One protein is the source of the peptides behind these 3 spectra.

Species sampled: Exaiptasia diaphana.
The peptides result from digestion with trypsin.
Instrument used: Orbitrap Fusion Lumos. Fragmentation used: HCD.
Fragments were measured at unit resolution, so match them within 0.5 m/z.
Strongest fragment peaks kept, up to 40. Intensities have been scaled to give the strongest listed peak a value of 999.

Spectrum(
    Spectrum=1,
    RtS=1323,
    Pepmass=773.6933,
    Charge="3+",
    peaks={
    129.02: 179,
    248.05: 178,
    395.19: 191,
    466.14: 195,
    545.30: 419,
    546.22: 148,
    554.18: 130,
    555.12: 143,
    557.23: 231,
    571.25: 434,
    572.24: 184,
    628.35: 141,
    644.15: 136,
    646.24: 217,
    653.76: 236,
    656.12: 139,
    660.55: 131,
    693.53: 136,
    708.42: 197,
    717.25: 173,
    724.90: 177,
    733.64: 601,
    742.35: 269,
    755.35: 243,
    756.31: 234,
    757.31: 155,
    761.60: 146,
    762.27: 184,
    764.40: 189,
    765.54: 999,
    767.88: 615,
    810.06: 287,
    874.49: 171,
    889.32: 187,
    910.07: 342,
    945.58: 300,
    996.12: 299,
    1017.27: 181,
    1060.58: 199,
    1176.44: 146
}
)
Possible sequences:
#1 QAETAAEGEQKESNEATPAETK - 99%
Ions assigned: 767.88 (parent-H2O+++) | 545.30 (y5+) | 910.07 (y17++) | 945.58 (y18++) | 996.12 (y19++) | 810.06 (y15++) | 646.24 (y6+) | 1060.58 (y20++) | 129.02 (y1-H2O+) | 248.05 (y2+) | 717.25 (y7+ or y13++) | 874.49 (y16++) | 546.22 (y5+ isotope) | 1176.44 (y11+) | 554.18 (b6-H2O+)

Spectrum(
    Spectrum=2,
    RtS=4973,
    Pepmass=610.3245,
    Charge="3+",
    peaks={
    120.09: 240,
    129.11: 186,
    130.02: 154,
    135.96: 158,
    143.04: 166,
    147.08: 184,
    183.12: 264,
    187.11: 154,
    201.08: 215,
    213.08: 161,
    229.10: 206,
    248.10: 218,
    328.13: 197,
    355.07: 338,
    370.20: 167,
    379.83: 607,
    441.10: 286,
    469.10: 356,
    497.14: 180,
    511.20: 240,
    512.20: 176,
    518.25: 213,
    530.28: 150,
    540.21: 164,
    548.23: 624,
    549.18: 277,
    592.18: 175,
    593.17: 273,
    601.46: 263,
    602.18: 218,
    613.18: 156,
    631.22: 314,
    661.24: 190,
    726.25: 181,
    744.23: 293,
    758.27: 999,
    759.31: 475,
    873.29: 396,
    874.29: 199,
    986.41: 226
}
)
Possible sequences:
#1 ITDSVDLVLDPLGGADTK - 99%
Ions assigned: 758.27 (y8+) | 548.23 (y6+) | 379.83 (y8++) | 759.31 (y8+ isotope) | 873.29 (y9+) | 631.22 (b6+) | 744.23 (b7+) | 549.18 (y6+ isotope) | 986.41 (y10+) | 248.10 (y2+) | 874.29 (y9+ isotope) | 661.24 (y7+) | 147.08 (y1+) | 726.25 (b7-H2O+) | 613.18 (b6-H2O+) | 187.11 (a2+)

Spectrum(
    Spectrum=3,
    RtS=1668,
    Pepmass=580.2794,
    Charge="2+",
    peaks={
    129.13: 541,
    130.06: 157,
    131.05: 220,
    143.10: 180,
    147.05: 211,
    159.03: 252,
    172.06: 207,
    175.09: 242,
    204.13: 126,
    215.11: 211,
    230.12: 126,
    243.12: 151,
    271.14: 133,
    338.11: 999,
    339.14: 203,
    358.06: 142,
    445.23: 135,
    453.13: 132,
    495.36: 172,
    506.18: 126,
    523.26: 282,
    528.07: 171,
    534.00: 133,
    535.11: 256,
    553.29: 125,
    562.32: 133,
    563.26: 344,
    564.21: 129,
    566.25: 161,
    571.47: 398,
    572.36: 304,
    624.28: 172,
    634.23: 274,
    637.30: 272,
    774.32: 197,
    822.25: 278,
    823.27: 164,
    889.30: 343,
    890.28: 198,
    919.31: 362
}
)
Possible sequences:
#1 NGVDHAIDYR - 99%
Ions assigned: 338.11 (y2+) | 571.47 (parent-H2O++) | 889.30 (y7+) | 523.26 (b5+ or y9++) | 822.25 (b8+) | 637.30 (y5+) | 175.09 (y1+) | 172.06 (b2+) | 890.28 (y7+ isotope) | 774.32 (y6+) | 823.27 (b8+ isotope) | 566.25 (y4+) | 243.12 (a3+) | 358.06 (a4+) | 445.23 (y7++) | 271.14 (b3+) | 453.13 (y3+) | 506.18 (b5-NH3+)

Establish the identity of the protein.
Enoyl reductase (ER) domain-containing protein (A0A913XHW3).

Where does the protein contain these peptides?
NGVDHAIDYR (224-233), ITDSVDLVLDPLGGADTK (244-261), QAETAAEGEQKESNEATPAETK (426-447).

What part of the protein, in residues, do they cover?
The coverage comes to 50 of 628 residues, or 8%.